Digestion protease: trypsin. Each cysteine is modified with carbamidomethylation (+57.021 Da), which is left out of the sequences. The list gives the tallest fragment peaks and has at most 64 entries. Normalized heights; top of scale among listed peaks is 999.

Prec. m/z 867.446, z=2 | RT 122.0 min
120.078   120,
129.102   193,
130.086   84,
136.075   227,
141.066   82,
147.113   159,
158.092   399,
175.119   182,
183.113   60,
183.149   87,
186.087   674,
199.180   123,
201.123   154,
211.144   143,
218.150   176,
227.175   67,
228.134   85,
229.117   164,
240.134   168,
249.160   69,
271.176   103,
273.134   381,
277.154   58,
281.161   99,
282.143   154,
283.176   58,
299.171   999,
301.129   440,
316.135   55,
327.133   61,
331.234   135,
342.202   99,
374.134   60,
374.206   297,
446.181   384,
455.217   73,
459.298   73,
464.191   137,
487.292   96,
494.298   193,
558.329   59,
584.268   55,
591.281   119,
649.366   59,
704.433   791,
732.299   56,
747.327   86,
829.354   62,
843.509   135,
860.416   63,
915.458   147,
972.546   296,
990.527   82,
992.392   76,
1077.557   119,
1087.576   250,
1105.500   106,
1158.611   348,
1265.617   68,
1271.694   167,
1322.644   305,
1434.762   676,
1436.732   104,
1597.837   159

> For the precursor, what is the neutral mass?
By the relation M = (m/z − 1.00728) × 2, M is 1732.877 Da.

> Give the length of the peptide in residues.
17 residues long.

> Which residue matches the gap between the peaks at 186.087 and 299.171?
The gap amounts to 113.084; the matching residue is leucine or isoleucine (L/I) at residue mass 113.084.

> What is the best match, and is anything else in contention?
- NAIIGGMSGNDPLYIAK	99%

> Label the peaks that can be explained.
129.102 (y1-H2O), 130.086 (y1-NH3), 136.075 (immonium Y), 147.113 (y1), 158.092 (a2), 183.149 (int PL-CO), 186.087 (b2), 199.180 (int II-CO), 201.123 (y2-NH3), 211.144 (int PL), 218.150 (y2), 227.175 (int II), 228.134 (int IGG), 249.160 (int LY-CO), 271.176 (a3), 277.154 (int LY), 281.161 (b3-H2O), 282.143 (b3-NH3), 299.171 (b3), 331.234 (y3), 374.134 (int SGND), 374.206 (int PLY), 487.292 (int PLYI), 494.298 (y4), 558.329 (int PLYIA), 704.433 (y6), 990.527 (y9), 1077.557 (y10), 1265.617 (y12), 1322.644 (y13)